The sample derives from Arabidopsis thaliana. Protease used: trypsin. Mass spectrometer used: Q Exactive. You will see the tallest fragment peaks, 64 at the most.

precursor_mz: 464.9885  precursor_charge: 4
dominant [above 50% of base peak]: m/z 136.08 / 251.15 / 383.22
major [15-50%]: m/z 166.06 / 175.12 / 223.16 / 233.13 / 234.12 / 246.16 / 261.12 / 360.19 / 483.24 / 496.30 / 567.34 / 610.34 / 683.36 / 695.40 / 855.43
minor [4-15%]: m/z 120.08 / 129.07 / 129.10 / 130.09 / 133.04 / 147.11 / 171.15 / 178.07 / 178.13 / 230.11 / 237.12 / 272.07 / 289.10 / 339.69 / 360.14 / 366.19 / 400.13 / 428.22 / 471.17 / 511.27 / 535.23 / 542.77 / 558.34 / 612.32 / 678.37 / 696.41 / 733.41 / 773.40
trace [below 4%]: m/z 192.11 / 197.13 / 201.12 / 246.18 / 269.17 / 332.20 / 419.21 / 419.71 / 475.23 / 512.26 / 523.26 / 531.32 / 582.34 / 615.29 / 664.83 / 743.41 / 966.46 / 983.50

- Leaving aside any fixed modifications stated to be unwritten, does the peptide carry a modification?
  Yes. Modification(s): carbamidomethylation on C9.

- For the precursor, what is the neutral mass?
  1855.925 Da; that is (m/z − 1.00728) times 4.

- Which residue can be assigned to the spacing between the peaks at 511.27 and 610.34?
  Here the gap is 99.07, a match for valine (V) with its residue mass of 99.07.

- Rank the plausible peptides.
  LHPYVYTQC(cam)QAIHAR, 99%

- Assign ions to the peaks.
  136.08 imm. Y; 251.15 b2; 383.22 y3; 567.34 y5; 855.43 y7; 496.30 y4; 261.12 internal PY; 610.34 b5; 695.40 y6; 246.16 y2; 233.13 internal PY-28; 360.19 internal PYV; 175.12 y1; 223.16 a2; 428.22 y7^2; 511.27 b4; 133.04 imm. C(cam); 289.10 internal QC(cam); 678.37 y6-17; 230.11 internal TQ; 339.69 y6-17^2; 542.77 y9^2; 366.19 y3-17; 773.40 b6; 360.14 internal C(cam)QA; 192.11 y3^2; 664.83 y11-18^2; 966.46 y8-17; 419.71 y7-17^2; 523.26 internal PYVY; 582.34 a5; 983.50 y8

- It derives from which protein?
  Leucine aminopeptidase (LKHA4, Q9FY49), residues 121 to 135 (shared; other genes: 3).

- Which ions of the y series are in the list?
  y1, y2, y3, y4, y5, y6, y7, y8 and y9.

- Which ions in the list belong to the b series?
  b2, b4, b5 and b6.